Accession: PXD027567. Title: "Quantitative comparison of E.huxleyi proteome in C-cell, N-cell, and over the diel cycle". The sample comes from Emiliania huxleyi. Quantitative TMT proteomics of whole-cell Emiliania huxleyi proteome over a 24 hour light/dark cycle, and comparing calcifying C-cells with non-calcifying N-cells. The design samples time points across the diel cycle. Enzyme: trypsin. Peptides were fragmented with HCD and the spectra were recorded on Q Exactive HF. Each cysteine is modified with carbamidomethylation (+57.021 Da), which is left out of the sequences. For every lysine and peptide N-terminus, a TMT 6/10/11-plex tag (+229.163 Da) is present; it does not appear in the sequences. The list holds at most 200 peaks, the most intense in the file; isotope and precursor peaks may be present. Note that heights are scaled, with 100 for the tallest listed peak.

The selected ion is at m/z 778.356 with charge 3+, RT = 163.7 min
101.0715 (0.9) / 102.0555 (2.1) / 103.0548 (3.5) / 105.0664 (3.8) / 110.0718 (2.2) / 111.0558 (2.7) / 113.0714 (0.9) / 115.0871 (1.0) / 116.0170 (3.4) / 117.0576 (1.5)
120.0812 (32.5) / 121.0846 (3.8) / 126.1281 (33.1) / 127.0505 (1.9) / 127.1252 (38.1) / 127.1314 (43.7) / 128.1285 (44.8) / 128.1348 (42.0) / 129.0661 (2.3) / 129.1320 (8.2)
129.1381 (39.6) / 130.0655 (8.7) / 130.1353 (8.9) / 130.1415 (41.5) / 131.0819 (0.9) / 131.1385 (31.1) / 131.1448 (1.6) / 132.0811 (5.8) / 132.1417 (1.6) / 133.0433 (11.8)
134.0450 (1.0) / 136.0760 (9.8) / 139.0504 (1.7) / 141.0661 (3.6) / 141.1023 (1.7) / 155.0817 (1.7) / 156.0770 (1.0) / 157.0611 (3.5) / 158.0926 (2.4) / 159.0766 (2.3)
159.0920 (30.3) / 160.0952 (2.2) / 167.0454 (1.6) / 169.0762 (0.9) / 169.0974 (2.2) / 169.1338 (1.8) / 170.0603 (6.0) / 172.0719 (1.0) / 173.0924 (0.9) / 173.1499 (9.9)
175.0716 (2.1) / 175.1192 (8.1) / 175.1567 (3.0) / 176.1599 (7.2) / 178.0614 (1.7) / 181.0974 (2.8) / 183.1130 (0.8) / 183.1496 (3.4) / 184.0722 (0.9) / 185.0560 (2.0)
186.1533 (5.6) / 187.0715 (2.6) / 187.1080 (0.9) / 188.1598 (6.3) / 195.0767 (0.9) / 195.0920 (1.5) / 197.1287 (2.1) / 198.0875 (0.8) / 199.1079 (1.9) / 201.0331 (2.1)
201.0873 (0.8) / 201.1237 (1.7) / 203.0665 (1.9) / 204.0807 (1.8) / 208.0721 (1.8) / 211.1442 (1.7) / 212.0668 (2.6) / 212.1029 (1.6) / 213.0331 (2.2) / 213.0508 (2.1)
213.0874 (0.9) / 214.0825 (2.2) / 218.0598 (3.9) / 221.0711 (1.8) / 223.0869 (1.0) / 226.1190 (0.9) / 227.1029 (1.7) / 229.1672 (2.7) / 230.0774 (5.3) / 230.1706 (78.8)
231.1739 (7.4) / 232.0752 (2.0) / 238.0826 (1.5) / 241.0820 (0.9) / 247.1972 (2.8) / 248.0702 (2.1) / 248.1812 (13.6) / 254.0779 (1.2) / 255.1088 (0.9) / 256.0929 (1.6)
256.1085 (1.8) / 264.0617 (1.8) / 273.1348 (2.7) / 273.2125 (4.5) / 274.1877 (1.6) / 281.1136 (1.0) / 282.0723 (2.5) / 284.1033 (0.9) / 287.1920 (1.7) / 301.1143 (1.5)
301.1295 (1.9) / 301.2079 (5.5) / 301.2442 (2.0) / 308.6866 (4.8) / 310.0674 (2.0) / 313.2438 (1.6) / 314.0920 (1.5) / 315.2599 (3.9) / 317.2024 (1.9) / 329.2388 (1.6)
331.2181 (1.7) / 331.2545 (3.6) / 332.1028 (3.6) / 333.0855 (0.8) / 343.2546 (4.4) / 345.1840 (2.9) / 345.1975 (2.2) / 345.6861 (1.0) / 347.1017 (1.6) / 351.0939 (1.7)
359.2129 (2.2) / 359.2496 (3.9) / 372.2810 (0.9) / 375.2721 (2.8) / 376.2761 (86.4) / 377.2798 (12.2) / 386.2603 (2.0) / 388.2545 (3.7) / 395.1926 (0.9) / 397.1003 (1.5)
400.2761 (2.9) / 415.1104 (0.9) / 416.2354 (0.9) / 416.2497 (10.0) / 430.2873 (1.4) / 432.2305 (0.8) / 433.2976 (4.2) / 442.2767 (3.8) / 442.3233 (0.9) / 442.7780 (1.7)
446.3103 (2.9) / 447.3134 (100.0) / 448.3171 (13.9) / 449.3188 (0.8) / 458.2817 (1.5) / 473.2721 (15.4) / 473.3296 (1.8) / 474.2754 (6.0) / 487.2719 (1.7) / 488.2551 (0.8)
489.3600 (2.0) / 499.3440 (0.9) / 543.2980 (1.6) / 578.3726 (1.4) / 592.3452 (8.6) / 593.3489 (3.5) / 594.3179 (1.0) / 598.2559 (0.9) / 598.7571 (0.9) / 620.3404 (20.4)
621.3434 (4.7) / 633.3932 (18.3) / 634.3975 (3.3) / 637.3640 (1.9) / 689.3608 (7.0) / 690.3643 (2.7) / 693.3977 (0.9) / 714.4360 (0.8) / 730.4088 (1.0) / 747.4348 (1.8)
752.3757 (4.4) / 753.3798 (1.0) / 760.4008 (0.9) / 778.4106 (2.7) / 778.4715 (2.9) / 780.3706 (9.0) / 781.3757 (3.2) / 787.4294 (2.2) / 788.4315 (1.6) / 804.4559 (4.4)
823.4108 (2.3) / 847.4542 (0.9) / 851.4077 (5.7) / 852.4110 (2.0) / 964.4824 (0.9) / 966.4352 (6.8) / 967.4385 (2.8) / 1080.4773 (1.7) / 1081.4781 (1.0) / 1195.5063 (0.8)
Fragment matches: 447.3134 y2, 376.2761 y1, 230.1706 cleaved tag, 128.1285 tag reporter, 127.1314 tag reporter, 128.1348 tag reporter, 130.1415 tag reporter, 129.1381 tag reporter, 127.1252 tag reporter, 126.1281 tag reporter, 120.0812 immonium F, 131.1385 tag reporter, 159.0920 immonium W, 620.3404 b3, 633.3932 y3, 473.2721 b2, 448.3171 y2+i, 377.2798 y1+i, 133.0433 immonium C(cam), 416.2497 b1, 780.3706 b4, 130.1353 tag reporter, 592.3452 a3, 129.1320 tag reporter, 231.1739 cleaved tag+i, 966.4352 b6, 474.2754 b2+i, 851.4077 b5, 230.0774 internal DN, 308.6866 y3-NH3^2, 621.3434 b3+i, 804.4559 y5, 752.3757 a4, 359.2496 y1-NH3, 218.0598 internal CG, 121.0846 immonium F+i, 388.2545 a1, 332.1028 internal CGN, 593.3489 a3+i, 157.0611 internal SS-H2O, 634.3975 y3+i, 781.3757 b4+i, 967.4385 b6+i, 273.1348 internal NW-CO, 187.0715 internal AD, 159.0766 internal AD-CO, 823.4108 a5, 787.4294 y5-NH3, 160.0952 immonium W+i, 248.0702 internal SC, 175.0716 internal SS, 232.0752 internal CA, 185.0560 internal DS-H2O, 852.4110 b5+i, 301.1295 internal NW, 317.2024 y3^2, 203.0665 internal DS, 204.0807 internal CA-CO, 747.4348 y4, 1080.4773 b7, 788.4315 y5-NH3+i, 347.1017 internal CAD, 131.1448 tag reporter, 132.1417 tag reporter+i, 301.1143 internal ADN, 430.2873 y2-NH3, 730.4088 y4-NH3, 134.0450 immonium C(cam)+i, 172.0719 internal GN, 1081.4781 b7+i, 753.3798 a4+i, 964.4824 y6, 449.3188 y2+2i, 1195.5063 b8
What it could be:
- WGFCADNDSSCGNWAK: almost certain, 99%
Modifications: only the fixed ones; Theoretical neutral mass: 2332.0407 Da; Bond coverage: 14 of 15; Source protein: ShKT domain-containing protein (EMIHUDRAFT_437585, R1D4W9); Position in protein: 19-34; Peptide ends: one end was not made by the enzyme; Order taken from the database: none